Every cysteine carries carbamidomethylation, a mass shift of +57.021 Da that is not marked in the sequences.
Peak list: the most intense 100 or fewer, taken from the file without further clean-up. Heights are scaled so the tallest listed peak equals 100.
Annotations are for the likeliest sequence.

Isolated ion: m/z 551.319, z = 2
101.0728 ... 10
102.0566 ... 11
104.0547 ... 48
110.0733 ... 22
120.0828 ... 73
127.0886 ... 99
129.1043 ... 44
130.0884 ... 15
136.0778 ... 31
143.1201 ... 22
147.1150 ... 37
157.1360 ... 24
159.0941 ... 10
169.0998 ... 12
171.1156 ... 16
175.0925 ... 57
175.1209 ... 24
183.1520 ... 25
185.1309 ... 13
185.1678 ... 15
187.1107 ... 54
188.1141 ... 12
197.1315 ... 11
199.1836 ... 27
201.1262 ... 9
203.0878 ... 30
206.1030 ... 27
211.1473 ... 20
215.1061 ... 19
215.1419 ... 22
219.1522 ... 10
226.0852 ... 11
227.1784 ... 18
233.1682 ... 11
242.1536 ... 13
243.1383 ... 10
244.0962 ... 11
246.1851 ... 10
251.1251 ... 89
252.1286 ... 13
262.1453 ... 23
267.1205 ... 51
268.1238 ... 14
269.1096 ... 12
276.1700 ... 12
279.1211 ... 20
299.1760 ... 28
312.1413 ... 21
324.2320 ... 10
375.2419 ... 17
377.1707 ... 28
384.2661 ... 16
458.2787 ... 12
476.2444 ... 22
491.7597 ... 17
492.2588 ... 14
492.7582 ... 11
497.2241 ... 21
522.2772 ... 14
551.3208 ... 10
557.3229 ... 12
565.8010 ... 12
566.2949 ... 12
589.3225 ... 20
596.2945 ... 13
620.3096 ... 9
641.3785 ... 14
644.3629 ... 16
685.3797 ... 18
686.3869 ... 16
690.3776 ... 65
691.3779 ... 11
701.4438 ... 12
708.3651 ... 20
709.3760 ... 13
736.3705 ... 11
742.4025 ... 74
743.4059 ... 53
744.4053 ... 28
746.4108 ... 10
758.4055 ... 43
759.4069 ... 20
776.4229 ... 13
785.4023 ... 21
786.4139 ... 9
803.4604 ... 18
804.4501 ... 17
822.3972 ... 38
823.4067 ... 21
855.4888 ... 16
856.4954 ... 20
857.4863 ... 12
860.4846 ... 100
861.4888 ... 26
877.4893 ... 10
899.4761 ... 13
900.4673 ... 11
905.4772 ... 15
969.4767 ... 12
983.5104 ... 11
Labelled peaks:
mz,ion
101.0728,a2
129.1043,y1-H2O
130.0884,y1-NH3
147.1150,y1
242.1536,b3
262.1453,y2
299.1760,b4
377.1707,y3
476.2444,y4
551.3208,precursor++
589.3225,y5
690.3776,y6
691.3779,y6 isotope
803.4604,y7
860.4846,y8
861.4888,y8 isotope
Likeliest peptide: AGIGITLVDDK, probability 99%
Elemental formula: C48H84N12O17 | Calculated mass: 1100.6077 Da | Protein: endopeptidase La (BTBSAS_30090, A0A1D2LHV6) | Position in protein: 207-217 | Precursor neutral mass: 1100.623 Da | Stretches of unproven order: A1-I3

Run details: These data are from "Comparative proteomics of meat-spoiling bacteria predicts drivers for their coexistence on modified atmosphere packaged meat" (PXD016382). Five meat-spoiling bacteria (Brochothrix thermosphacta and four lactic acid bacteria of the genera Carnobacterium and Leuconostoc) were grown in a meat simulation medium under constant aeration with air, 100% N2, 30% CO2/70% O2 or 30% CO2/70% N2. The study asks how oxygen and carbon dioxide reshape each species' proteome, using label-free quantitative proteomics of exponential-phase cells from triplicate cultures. Proteolysis: trypsin. Precursors were fragmented using HCD; instrument: Q Exactive HF-X.